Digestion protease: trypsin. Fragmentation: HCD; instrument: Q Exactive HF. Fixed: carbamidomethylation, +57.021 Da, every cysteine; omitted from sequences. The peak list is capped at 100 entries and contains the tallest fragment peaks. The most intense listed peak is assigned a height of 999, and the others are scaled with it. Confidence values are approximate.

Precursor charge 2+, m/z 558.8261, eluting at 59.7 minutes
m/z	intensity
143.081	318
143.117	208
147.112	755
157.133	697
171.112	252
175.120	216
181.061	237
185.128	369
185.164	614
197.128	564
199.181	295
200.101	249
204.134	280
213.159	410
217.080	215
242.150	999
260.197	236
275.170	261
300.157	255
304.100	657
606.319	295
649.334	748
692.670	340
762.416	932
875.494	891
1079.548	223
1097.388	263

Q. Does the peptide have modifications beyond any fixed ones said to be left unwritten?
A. Nope.

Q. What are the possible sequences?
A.
#1 AAVLLCLTAGK [0.99]

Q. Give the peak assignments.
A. 147.112 is y1+, 204.134 is y2+, 275.170 is y3+, 649.334 is y6+, 762.416 is y7+, 875.494 is y8+, 143.081 is b2+, 242.150 is b3+, 143.117 is int. AV-CO, 171.112 is int. AV, 185.164 is int. VL-CO, 213.159 is int. VL

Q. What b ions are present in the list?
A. b2 and b3.

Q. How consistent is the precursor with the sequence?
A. Theoretical m/z 558.8259; mass error +0.3 ppm.

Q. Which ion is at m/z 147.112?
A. What appears at m/z 147.112 is y1+, namely the last residue (K), charge 1+.